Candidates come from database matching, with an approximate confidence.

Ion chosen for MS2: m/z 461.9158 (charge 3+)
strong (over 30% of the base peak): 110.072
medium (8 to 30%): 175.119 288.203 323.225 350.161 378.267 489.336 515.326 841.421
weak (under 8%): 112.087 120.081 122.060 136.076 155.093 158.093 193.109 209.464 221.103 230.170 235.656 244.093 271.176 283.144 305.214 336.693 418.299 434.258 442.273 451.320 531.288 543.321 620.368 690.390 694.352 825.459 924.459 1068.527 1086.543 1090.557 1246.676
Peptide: [TMTpro]-HTFYNELR - 0.99
Formula: C57[13C]7H95N15[15N]2O17
Calculated monoisotopic mass: 1382.7267 Da
Cleavages seen: 6 of 7
Peptide ends: one end was not made by the enzyme
Order not shown by the fragments: N5-E6
Interpreted peaks:
110.072: imm. H
112.087: imm. R-NH3
120.081: imm. F
136.076: imm. Y
158.093: y1-NH3
175.119: y1
244.093: NE internal
271.176: y2-NH3
288.203: y2
305.214: tag ion
336.693: b3-H2O^2+
442.273: b1
515.326: a2
531.288: y4
543.321: b2
690.390: b3
694.352: y5
841.421: y6
924.459: y7-H2O

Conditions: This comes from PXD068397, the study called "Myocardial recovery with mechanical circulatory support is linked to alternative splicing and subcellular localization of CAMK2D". Species: Homo sapiens. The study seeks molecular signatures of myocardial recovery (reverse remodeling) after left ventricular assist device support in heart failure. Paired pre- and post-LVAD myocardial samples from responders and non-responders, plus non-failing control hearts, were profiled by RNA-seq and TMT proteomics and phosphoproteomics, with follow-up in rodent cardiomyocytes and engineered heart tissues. The peptides result from digestion with trypsin. The instrument was Q Exactive HF-X. The software merged each recognised isotope cluster into one peak at charge 1.